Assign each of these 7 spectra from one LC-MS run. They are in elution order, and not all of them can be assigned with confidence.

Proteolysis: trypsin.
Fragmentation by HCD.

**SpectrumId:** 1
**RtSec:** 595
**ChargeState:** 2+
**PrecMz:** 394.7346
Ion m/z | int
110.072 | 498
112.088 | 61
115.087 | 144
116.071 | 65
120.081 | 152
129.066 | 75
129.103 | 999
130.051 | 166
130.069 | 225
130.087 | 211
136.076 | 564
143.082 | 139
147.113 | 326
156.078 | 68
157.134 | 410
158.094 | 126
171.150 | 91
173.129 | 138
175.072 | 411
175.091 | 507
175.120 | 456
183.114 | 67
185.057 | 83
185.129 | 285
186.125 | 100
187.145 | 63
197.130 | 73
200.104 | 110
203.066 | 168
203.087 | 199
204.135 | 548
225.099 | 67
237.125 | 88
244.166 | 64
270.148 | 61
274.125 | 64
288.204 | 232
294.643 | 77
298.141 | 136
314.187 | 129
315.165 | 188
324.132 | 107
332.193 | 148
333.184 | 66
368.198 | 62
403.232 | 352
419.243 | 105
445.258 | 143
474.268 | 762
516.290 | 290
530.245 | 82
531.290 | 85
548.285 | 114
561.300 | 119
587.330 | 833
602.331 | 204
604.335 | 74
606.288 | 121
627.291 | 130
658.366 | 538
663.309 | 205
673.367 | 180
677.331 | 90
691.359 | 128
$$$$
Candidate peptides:
1. IAAGNGVGK selected as M+2 (confidence 90%)
Modified residues: none | Theoretical neutral mass: 785.4396 Da | Bonds covered: 6 of 8 | Observed mass: 787.455 Da (M+2 peak) | Residues whose order the peaks leave open: N5-V7
Ion assignments:
- y1-H2O, 129.103
- y1-NH3, 130.087
- y1, 147.113
- a2, 157.134
- b2, 185.129
- y2-H2O, 186.125
- internal AAG, 200.104
- y2, 204.135
- y5, 474.268
- y6, 531.290
- y7, 602.331
- y8, 673.367

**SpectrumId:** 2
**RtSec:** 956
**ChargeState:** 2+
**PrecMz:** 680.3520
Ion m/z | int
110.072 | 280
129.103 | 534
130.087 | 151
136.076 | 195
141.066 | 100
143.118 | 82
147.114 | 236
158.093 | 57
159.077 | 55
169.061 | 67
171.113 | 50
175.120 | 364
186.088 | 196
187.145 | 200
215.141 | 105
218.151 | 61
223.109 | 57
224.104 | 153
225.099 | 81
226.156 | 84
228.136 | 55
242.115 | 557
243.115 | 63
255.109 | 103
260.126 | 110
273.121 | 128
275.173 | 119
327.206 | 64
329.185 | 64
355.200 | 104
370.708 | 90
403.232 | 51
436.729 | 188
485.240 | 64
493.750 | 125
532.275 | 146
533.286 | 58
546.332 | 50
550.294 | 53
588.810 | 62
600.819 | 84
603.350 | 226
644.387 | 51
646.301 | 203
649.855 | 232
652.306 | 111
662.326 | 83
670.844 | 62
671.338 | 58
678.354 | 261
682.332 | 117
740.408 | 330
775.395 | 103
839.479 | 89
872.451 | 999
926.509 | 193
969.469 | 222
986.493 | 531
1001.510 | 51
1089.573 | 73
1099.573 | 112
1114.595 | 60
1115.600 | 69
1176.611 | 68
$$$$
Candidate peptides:
1. GTTINPKDEVER selected as M+1 (confidence 99%)
Modified residues: none | Theoretical neutral mass: 1357.6838 Da | Bonds covered: 8 of 11 | Observed mass: 1358.689 Da (M+1 peak) | Residues whose order the peaks leave open: G1-T2, K7-D8, V10-E11
Ion assignments:
- b2-H2O, 141.066
- y1-NH3, 158.093
- b2, 159.077
- y1, 175.120
- internal TI-CO, 187.145
- internal TI, 215.141
- internal PK, 226.156
- internal IN, 228.136
- b3-H2O, 242.115
- b3, 260.126
- internal TIN, 329.185
- b4-H2O, 355.200
- y3, 403.232
- y7++, 436.729
- y8-NH3++, 485.240
- y8++, 493.750
- y4, 532.275
- y9++, 550.294
- y10++, 600.819
- precursor-H2O++, 670.844
- precursor-NH3++, 671.338
- y6, 775.395
- y7, 872.451
- y8-NH3, 969.469
- y8, 986.493
- y9, 1099.573

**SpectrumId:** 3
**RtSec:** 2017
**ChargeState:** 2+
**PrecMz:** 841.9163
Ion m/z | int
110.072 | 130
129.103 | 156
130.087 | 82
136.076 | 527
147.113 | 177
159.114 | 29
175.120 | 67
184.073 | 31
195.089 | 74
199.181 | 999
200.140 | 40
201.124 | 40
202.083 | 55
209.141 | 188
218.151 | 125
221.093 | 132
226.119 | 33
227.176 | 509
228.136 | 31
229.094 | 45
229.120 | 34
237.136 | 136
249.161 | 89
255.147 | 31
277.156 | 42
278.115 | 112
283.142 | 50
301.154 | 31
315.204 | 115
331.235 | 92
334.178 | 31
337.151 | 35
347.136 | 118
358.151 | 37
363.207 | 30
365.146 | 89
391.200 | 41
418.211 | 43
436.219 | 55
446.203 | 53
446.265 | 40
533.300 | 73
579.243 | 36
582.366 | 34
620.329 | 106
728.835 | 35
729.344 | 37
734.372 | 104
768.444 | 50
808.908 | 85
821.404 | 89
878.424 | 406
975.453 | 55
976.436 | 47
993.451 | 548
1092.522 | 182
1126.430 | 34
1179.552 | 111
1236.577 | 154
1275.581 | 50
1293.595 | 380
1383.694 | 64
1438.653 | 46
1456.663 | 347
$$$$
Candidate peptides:
1. IIYGGSVN[Deamidated]GSNSSDLAK (confidence 99%)
Modified residues: deamidation on N8 | Theoretical neutral mass: 1681.8159 Da | Bonds covered: 15 of 16 | Observed mass: 1681.818 Da | Residues whose order the peaks leave open: none
Ion assignments:
- y1-H2O, 129.103
- y1-NH3, 130.087
- imm Y, 136.076
- y1, 147.113
- internal SN-H2O, 184.073
- a2, 199.181
- y2-H2O, 200.140
- y2-NH3, 201.124
- internal SN, 202.083
- y2, 218.151
- internal YG, 221.093
- b2, 227.176
- internal DL, 229.120
- internal IY-CO, 249.161
- internal IY, 277.156
- internal YGG, 278.115
- internal GGSV, 301.154
- y3, 331.235
- internal IYG, 334.178
- internal YGGS, 365.146
- internal IYGG, 391.200
- y4, 446.265
- y5, 533.300
- y6, 620.329
- y15++, 728.835
- y15++ 13C, 729.344
- y7, 734.372
- y8, 821.404
- y9, 878.424
- y10, 993.451
- y11, 1092.522
- y12, 1179.552
- y13, 1236.577
- y14-H2O, 1275.581
- y14, 1293.595
- y15-H2O, 1438.653
- y15, 1456.663

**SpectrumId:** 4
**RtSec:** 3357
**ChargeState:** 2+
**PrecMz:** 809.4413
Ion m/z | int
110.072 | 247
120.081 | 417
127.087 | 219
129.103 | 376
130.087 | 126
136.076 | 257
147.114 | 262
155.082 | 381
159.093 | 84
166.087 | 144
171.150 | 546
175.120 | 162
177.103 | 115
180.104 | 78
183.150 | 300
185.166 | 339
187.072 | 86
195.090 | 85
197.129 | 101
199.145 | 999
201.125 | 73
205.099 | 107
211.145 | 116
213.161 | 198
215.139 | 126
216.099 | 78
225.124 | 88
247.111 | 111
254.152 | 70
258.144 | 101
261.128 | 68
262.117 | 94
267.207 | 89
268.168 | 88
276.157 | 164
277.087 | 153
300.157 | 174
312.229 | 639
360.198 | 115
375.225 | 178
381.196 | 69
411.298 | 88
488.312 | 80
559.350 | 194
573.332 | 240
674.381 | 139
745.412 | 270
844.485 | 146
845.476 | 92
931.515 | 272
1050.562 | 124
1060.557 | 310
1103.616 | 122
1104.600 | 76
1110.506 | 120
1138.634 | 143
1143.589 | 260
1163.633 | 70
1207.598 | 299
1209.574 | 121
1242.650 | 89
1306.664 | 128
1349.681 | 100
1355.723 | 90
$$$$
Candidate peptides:
1. GPLGELSLNYPTEVK selected as M+1 (confidence 75%)
2. VVLIM[Oxidation]EAVADSVVEK (confidence 10%)
More than one peptide fits the precursor and some of the fragments.
Observed mass: 1616.868 Da (M+1 peak)
Ion assignments (first sequence):
- a2, 127.087
- y1-H2O, 129.103
- y1-NH3, 130.087
- imm Y, 136.076
- y1, 147.114
- b2, 155.082
- b3, 268.168
- y3, 375.225
- y5, 573.332
- y9, 1050.562
- y10, 1163.633
- b12, 1242.650
- y12, 1349.681

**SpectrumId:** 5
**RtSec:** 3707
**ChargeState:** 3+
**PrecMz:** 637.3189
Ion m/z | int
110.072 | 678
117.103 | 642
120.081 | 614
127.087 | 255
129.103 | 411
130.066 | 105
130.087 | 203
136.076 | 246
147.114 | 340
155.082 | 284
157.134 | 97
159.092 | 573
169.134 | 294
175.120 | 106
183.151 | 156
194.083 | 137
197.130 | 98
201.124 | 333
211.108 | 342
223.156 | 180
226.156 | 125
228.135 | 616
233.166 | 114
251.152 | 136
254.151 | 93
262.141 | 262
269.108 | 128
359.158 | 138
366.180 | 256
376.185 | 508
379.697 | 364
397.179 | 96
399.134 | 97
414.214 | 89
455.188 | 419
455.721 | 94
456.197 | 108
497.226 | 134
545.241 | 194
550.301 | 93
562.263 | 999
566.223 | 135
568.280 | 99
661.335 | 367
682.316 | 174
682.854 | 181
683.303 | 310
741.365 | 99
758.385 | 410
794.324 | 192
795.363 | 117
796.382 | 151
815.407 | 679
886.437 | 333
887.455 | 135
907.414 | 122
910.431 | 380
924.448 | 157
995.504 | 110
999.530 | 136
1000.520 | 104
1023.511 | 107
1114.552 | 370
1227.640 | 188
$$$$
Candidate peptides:
1. VQWMHIDLAGPVWNDK selected as M+1 (confidence 99%)
Modified residues: none | Theoretical neutral mass: 1907.9352 Da | Bonds covered: 14 of 15 | Observed mass: 1908.935 Da (M+1 peak) | Residues whose order the peaks leave open: V1-Q2
Ion assignments:
- imm H, 110.072
- internal GP-CO, 127.087
- y1-H2O, 129.103
- y1-NH3, 130.087
- y1, 147.114
- internal GP, 155.082
- imm W, 159.092
- internal PV-CO, 169.134
- internal PV, 197.130
- b2-NH3, 211.108
- internal HI-CO, 223.156
- b2, 228.135
- internal HI, 251.152
- internal GPV, 254.151
- y2, 262.141
- internal MH, 269.108
- y3-NH3, 359.158
- internal HID, 366.180
- y3, 376.185
- y6++, 379.697
- b3, 414.214
- internal WMH, 455.188
- b7++, 455.721
- y4-NH3, 545.241
- y4, 562.263
- y5, 661.335
- b5, 682.316
- y12++, 682.854
- y6-NH3, 741.365
- y6, 758.385
- y7, 815.407
- y8, 886.437
- b7, 910.431
- y9, 999.530
- b8, 1023.511
- y10, 1114.552
- y11, 1227.640

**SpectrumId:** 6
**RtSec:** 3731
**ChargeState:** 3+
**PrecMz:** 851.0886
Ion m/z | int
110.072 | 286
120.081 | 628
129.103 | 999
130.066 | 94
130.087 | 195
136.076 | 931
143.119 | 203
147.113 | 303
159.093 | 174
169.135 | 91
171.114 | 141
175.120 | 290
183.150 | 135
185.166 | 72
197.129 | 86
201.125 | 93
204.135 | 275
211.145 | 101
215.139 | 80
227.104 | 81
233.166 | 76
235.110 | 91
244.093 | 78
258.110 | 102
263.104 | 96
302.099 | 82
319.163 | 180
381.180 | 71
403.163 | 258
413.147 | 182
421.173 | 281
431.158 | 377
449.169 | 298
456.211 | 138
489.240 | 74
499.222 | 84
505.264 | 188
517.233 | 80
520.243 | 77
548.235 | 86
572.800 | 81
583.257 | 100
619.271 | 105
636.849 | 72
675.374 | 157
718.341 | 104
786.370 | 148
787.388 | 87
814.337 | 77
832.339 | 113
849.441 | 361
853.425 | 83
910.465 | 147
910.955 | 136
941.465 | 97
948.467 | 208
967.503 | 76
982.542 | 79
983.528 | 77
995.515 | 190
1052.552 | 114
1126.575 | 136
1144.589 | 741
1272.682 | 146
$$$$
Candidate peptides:
1. YDST[Dehydrated]LGIFDADVKPVGTDGISVDGK (confidence 35%)
2. YDS[Dehydrated]TLGIFDADVKPVGTDGISVDGK (confidence 25%)
3. YD[Dehydrated]STLGIFDADVKPVGTDGISVDGK (confidence 25%)
The fragments leave the site open.
Observed mass: 2550.244 Da
Ion assignments (first sequence):
- imm F, 120.081
- y1-H2O, 129.103
- y1-NH3, 130.087
- imm Y, 136.076
- internal LG-CO, 143.119
- y1, 147.113
- internal T[Dehydrated]L-CO, 169.135
- internal LG, 171.114
- internal T[Dehydrated]L, 197.129
- internal IS, 201.125
- y2, 204.135
- internal FD-CO, 235.110
- internal FD, 263.104
- internal DAD, 302.099
- y3, 319.163
- a4, 421.173
- b4-H2O, 431.158
- b4, 449.169
- y5, 505.264
- y12++, 572.800
- b6, 619.271
- y13++, 636.849
- y7, 675.374
- y18++, 910.465
- y10, 948.467
- y20++, 995.515
- y12-H2O, 1126.575
- y12, 1144.589
- y13, 1272.682

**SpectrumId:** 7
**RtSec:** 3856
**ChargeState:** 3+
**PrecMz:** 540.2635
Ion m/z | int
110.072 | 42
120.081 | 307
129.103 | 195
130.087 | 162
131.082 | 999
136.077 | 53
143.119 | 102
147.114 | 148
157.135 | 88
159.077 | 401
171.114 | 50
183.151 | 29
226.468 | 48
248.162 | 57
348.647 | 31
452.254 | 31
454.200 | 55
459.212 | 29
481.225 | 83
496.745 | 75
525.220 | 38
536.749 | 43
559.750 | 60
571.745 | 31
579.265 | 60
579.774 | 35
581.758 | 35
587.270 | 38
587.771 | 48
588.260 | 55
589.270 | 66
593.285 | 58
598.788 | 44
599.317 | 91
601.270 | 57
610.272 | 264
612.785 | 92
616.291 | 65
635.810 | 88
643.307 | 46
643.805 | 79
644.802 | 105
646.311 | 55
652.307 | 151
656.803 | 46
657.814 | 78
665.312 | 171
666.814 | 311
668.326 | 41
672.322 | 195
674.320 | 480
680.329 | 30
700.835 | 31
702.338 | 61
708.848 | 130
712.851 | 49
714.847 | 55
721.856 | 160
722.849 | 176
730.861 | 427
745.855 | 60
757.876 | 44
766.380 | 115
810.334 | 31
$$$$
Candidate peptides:
1. SALGLSEGGPLFGFTK with a calcium ion in place of two protons (+37.947 Da) (unlocalised) (confidence 90%)
Observed mass: 1617.769 Da
Ion assignments:
- imm F, 120.081
- y1-H2O, 129.103
- y1-NH3, 130.087
- a2, 131.082
- internal LG-CO, 143.119
- y1, 147.114
- b2, 159.077
- internal LG, 171.114
- y2, 248.162
- y4, 452.254
- y10-H2O++, 536.749
- y11++, 589.270
- y5, 599.317
- y13-H2O++, 665.312
- y13++, 674.320
- y14-H2O++, 721.856
- y14++, 730.861
- y15++, 766.380
- b9, 810.334